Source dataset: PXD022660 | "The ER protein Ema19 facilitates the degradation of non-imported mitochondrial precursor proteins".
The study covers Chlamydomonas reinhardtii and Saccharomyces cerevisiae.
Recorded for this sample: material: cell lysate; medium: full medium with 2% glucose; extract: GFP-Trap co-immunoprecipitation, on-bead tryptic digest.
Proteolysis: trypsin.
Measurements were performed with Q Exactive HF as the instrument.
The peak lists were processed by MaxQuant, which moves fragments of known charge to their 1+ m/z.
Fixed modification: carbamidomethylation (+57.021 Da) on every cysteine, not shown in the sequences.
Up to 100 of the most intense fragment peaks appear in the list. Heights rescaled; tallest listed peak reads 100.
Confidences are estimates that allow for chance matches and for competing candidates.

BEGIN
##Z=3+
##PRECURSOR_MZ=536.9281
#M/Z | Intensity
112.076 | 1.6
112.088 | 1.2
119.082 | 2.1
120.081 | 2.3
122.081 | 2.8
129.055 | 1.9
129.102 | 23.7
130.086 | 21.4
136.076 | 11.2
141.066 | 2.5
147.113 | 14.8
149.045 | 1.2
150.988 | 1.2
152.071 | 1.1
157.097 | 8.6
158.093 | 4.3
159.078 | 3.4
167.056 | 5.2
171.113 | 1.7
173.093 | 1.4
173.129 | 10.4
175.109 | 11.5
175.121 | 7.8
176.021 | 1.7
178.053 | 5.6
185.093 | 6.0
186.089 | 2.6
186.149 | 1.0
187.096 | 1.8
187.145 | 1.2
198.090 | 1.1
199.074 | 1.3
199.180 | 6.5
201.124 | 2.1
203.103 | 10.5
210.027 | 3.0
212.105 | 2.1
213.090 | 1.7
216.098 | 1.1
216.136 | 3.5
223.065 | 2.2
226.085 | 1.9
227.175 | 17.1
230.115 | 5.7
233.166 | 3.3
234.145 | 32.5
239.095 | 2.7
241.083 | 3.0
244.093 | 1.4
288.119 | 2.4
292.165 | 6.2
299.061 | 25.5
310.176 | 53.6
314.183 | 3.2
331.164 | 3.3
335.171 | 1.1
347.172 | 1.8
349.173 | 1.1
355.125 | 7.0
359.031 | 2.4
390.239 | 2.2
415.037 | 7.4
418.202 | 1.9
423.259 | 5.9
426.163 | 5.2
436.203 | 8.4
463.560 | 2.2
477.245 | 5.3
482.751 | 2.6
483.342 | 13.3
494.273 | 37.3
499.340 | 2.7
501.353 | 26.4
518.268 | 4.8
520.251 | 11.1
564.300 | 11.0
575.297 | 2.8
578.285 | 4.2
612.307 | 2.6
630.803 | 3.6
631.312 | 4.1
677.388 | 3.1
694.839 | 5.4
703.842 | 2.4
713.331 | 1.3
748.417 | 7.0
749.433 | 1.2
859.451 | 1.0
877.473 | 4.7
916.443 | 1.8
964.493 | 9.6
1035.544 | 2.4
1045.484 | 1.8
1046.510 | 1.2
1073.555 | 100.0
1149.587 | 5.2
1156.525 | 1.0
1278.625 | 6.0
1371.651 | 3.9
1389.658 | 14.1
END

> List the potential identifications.
TTQENASEAIKSDSK [high]

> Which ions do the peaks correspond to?
mz,ion
129.102,y1-H2O
130.086,y1-NH3
147.113,y1
175.109,a2
185.093,b2-H2O
203.103,b2
216.136,y2-H2O
234.145,y2
288.119,internal ASE
331.164,b3
349.173,y3
418.202,y4-H2O
436.203,y4
482.751,y9++
518.268,y10++
564.300,y5
575.297,y11++
578.285,b11-H2O++
630.803,b12++
677.388,y6
694.839,y13-H2O++
703.842,y13++
748.417,y7
859.451,y8-H2O
877.473,y8
964.493,y9
1035.544,y10
1045.484,b10
1149.587,y11
1278.625,y12
1389.658,y13-NH3

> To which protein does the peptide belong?
Eukaryotic translation initiation factor 5B (FUN12, P39730, Saccharomyces cerevisiae), residues 288 to 302.